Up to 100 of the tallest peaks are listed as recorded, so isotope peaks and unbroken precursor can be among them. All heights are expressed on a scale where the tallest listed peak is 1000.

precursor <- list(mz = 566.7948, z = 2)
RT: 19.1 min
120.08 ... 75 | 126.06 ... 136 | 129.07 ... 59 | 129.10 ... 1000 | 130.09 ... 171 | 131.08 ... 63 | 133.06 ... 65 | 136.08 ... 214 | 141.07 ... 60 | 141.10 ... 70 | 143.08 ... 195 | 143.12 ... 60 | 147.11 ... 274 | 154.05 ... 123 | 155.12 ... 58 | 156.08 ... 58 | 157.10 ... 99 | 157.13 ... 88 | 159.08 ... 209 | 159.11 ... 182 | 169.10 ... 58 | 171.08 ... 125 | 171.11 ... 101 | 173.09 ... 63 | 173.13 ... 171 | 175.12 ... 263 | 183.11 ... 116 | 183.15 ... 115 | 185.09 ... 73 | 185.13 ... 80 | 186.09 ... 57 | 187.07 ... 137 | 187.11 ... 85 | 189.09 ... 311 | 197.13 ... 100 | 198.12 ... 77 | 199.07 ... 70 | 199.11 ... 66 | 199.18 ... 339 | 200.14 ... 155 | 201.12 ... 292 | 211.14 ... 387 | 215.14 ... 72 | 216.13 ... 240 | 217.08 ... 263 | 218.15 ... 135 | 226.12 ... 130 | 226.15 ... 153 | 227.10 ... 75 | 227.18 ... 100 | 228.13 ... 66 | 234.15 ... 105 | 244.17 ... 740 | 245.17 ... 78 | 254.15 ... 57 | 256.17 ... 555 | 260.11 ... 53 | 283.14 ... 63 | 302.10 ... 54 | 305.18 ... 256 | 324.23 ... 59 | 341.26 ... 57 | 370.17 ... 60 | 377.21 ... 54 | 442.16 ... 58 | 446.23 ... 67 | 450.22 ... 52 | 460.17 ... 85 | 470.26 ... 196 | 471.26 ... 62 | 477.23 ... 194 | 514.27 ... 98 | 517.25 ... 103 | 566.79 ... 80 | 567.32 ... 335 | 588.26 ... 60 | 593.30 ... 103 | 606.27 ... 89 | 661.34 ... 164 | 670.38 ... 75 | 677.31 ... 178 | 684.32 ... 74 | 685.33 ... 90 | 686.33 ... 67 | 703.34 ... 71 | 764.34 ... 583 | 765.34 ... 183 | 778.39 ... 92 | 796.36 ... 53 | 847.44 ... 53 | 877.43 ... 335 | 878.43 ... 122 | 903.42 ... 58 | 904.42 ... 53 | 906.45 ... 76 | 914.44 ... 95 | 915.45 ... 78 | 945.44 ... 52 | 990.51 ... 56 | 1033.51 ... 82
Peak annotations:
143.08 b2
200.14 y2-18
201.12 y2-17
218.15 y2
256.17 b3
302.10 int. EGD
305.18 y3
477.23 y5
566.79 precursor^2
588.26 y6-18
606.27 y6
677.31 y7
764.34 y8
765.34 y8+i
877.43 y9
878.43 y9+i
990.51 y10
Candidate: AAIISAEGDSKA (99%)
Modifications: none
Molecular formula: C47H81N13O19
Monoisotopic mass: 1131.5772 Da
Intensity explained: 25%
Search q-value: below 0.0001
Source protein: Prohibitin 1 (Phb1, P67778)
Organism: Mus musculus
Cleavage: one end was not made by the enzyme

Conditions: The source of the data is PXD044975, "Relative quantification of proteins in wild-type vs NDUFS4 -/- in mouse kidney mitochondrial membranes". Sample: Mus musculus. The sample: material: kidney mitochondrial membranes; genotype: wild type; health: healthy; time: age 4-5 weeks. Peptides were produced with trypsin as the protease. Setup: Q Exactive HF, HCD.